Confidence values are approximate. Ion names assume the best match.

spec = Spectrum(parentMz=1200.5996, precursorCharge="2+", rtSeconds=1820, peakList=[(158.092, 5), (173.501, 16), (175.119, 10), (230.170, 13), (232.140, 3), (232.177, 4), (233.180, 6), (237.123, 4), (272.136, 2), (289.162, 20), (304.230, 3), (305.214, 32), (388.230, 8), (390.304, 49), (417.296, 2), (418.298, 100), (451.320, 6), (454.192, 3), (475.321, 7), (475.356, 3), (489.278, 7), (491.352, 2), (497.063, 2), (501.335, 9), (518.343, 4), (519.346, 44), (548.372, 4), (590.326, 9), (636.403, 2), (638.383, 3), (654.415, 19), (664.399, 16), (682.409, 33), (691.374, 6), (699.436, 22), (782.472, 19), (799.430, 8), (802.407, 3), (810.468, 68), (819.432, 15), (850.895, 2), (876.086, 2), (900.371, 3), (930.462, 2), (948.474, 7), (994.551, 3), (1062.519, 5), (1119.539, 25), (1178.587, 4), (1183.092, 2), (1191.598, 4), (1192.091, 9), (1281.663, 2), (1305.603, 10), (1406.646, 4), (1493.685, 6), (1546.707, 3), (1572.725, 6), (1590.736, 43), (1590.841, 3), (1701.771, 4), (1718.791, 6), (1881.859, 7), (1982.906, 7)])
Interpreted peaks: 175.119: y1 +R | 232.140: y2 +G | 289.162: y3 +G | 388.230: y4 +V | 489.278: y5 +T | 590.326: y6 +T | 691.374: y7 +T | 819.432: y8 +Q | 948.474: y9 +E | 1062.519: y10 +N | 1119.539: y11 +G | 1305.603: y13 +GE | 1406.646: y14 +T | 1493.685: y15 +S | 1590.736: y16 +P | 1718.791: y17 +Q | 1881.859: y18 +Y | 1982.906: y19 +T | 418.298: b1 +(tmtpro)-I | 519.346: b2 +T | 682.409: b3 +Y | 810.468: b4 +Q | 994.551: b6 +PS | 1281.663: b9 +TGE | 158.092: y1-NH3 | 272.136: y3-NH3 | 802.407: y8-NH3 | 930.462: y9-H2O | 1572.725: y16-H2O | 1701.771: y17-NH3 | 850.895: y17-H2O^2+ | 501.335: b2-H2O | 664.399: b3-H2O | 390.304: a1 | 491.352: a2 | 654.415: a3 | 782.472: a4 | 1191.598: precursor-H2O^2+ | 1192.091: precursor-NH3^2+ | 305.214: tag ion
Top hit: (tmtpro)-ITYQPSTGEGNEQTTTVGGR (99%)
Mods: a TMTpro tag on the N-terminus; Formula: C94[13C]7H163N27[15N]2O38; Mass error: -1.8 ppm; Cleavages seen: 18 of 19; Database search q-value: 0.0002; Taxon: Rattus norvegicus; Neutral mass: 2399.185 Da

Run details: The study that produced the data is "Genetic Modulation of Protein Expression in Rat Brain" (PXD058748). The specimen is from Rattus norvegicus. Recorded for this sample: material: whole brain. Enzymatic digestion was performed using trypsin. How were the spectra acquired? On Orbitrap Fusion, using HCD.